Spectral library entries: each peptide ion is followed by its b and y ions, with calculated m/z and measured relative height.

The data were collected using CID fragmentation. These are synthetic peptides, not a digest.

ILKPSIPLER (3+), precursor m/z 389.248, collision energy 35
227.1754 : 4 b2
257.6528 : 100 y4^2
304.1616 : 13 y2
326.7232 : 17 b6^2
375.2496 : 2 b7^2
417.2456 : 6 y3
470.2847 : 19 y8^2
514.2984 : 40 y4
526.8268 : 12 y9^2
539.3552 : 1 b5
652.4392 : 32 b6

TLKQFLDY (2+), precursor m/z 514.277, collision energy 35
182.0812 : 49 y1
215.1390 : 26 b2
297.1081 : 64 y2
343.2340 : 6 b3
366.2262 : 2 b6^2
410.1922 : 20 y3
423.7396 : 84 b7^2
463.7527 : 4 y7^2
471.2926 : 12 b4
557.2606 : 6 y4
618.3610 : 17 b5
685.3192 : 12 y5
731.4450 : 80 b6
813.4141 : 91 y6
846.4720 : 100 b7
926.4982 : 3 y7

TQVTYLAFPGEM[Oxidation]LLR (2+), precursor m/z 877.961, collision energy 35
430.2296 : 1 b4
548.3225 : 4 y4
593.2930 : 3 b5
677.3651 : 3 y5
706.3770 : 10 b6
734.3865 : 4 y6
763.4078 : 2 y13^2
777.4141 : 19 b7
831.4393 : 100 y7
924.4825 : 35 b8
978.5077 : 61 y8
1021.5353 : 2 b9
1049.5448 : 34 y9
1162.6289 : 17 y10
1207.5994 : 2 b11
1325.6923 : 4 y11
1426.7399 : 5 y12
1525.8083 : 2 y13
1580.8029 : 3 b14

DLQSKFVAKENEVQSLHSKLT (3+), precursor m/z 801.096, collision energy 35
357.1768 : 17 b3
361.2445 : 8 y3
444.2089 : 17 b4
448.2766 : 25 y4
572.3038 : 17 b5
573.8113 : 17 b10^2
585.3355 : 33 y5
692.8570 : 8 y12^2
695.3541 : 25 b12^2
698.4196 : 17 y6
719.3723 : 75 b6
744.8883 : 25 b13^2
785.4516 : 33 y7
792.4230 : 17 y14^2
818.4407 : 33 b7
841.9572 : 25 y15^2
852.4336 : 8 b15^2
889.4778 : 33 b8
908.9756 : 8 b16^2
913.5101 : 25 y8
915.4915 : 100 y16^2
977.5051 : 100 b17^2
979.5389 : 33 y17^2
1012.5786 : 42 y9
1017.5728 : 17 b9
1021.0211 : 42 b18^2
1023.0549 : 92 y18^2
1085.0686 : 67 b19^2
1087.0842 : 25 y19^2
1141.6212 : 17 y10
1255.6641 : 8 y11

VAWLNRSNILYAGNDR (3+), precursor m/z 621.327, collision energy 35
348.1590 : 12 y6^2
357.1921 : 4 b3
404.1888 : 11 y3
414.2298 : 1 b7^2
461.2103 : 69 y4
470.2762 : 3 b4
471.2512 : 11 b8^2
518.2645 : 3 y9^2
527.7933 : 49 b9^2
532.2474 : 61 y5
561.7805 : 3 y10^2
584.3191 : 48 b5
639.8311 : 2 y11^2
665.8669 : 31 b11^2
695.3107 : 100 y6
696.8525 : 43 y12^2
701.3855 : 69 b12^2
729.8962 : 5 b13^2
740.4202 : 2 b6
753.3946 : 19 y13^2
808.3948 : 33 y7
827.4523 : 2 b7
844.4312 : 1 b15^2
846.4343 : 44 y14^2
881.9528 : 6 y15^2
921.4789 : 2 y8
941.4952 : 7 b8
1054.5792 : 16 b9
1167.6633 : 7 b10

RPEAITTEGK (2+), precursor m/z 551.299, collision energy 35
204.1343 : 29 y2
254.1611 : 10 b2
333.1768 : 4 y3
383.2037 : 6 b3
434.2245 : 8 y4
454.2408 : 5 b4
473.2480 : 4 y9^2
535.2722 : 12 y5
567.3250 : 16 b5
648.3563 : 2 y6
668.3726 : 14 b6
719.3934 : 10 y7
769.4203 : 15 b7
848.4360 : 8 y8
898.4629 : 100 b8
945.4888 : 14 y9
955.4843 : 26 b9

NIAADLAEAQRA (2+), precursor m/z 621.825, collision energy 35
228.1343 : 10 b2
246.1561 : 10 y2
299.1714 : 9 b3
370.2085 : 5 b4
374.2146 : 11 y3
445.2518 : 18 y4
485.2354 : 9 b5
508.2620 : 4 y10^2
564.8040 : 2 y11^2
574.2944 : 26 y5
577.3016 : 100 b11^2
598.3195 : 16 b6
645.3315 : 24 y6
669.3566 : 14 b7
758.4155 : 8 y7
798.3992 : 13 b8
869.4363 : 10 b9
873.4424 : 18 y8
944.4796 : 15 y9
997.4949 : 17 b10
1015.5167 : 36 y10

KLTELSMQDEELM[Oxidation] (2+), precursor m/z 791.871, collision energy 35
242.1863 : 3 b2
279.1373 : 34 y2
343.2340 : 8 b3
408.1799 : 7 y3
466.2495 : 2 b8^2
472.2766 : 16 b4
537.2225 : 8 y4
585.3607 : 92 b5
588.2842 : 3 b10^2
652.2495 : 45 y5
672.3926 : 44 b6
709.3476 : 40 b12^2
780.3080 : 40 y6
803.4332 : 39 b7
911.3485 : 39 y7
931.4918 : 55 b8
998.3806 : 92 y8
1046.5187 : 25 b9
1111.4646 : 27 y9
1175.5613 : 35 b10
1240.5072 : 13 y10
1304.6039 : 78 b11
1341.5548 : 9 y11
1417.6879 : 100 b12

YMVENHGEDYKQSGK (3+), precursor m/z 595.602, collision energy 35
295.1111 : 8 b2
355.6952 : 12 y6^2
394.1795 : 1 b3
419.2249 : 1 y4
506.2407 : 2 y9^2
574.7702 : 2 y10^2
631.7916 : 7 y11^2
696.3129 : 16 y12^2
710.3832 : 2 y6
745.8472 : 100 y13^2
747.8195 : 1 b12^2
774.3239 : 1 b6
811.3674 : 14 y14^2
1075.4149 : 4 b9

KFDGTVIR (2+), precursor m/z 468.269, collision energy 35
175.1190 : 8 y1
244.6632 : 5 y4^2
276.1707 : 8 b2
288.2030 : 2 y2
387.2714 : 3 y3
391.1976 : 12 b3
488.3191 : 3 y4
545.3406 : 43 y5
648.3351 : 2 b6
660.3675 : 68 y6
761.4192 : 5 b7
807.4359 : 100 y7

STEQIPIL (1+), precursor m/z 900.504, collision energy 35
318.1296 : 1 b3
342.2387 : 13 y3
446.1881 : 11 b4
455.3228 : 3 y4
559.2722 : 100 b5
656.3250 : 4 b6
712.4240 : 1 y6
769.4091 : 25 b7

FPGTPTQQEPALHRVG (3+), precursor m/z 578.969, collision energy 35
234.6375 : 4 y4^2
245.1284 : 5 b2
291.1795 : 3 y5^2
302.1499 : 1 b3
326.6981 : 3 y6^2
331.2088 : 6 y3
375.2245 : 47 y7^2
403.1976 : 14 b4
439.7458 : 2 y8^2
468.2677 : 18 y4
500.2504 : 6 b5
503.7751 : 12 y9^2
567.8044 : 7 y10^2
581.3518 : 2 y5
601.2980 : 3 b6
618.3282 : 4 y11^2
652.3889 : 8 y6
666.8546 : 100 y12^2
702.8489 : 5 b13^2
717.3784 : 11 y13^2
729.3566 : 7 b7
745.8892 : 41 y14^2
749.4417 : 45 y7
780.8995 : 3 b14^2
794.4155 : 20 y15^2
830.4337 : 2 b15^2
857.4152 : 8 b8
878.4843 : 4 y8
986.4578 : 15 b9
1154.5476 : 3 b11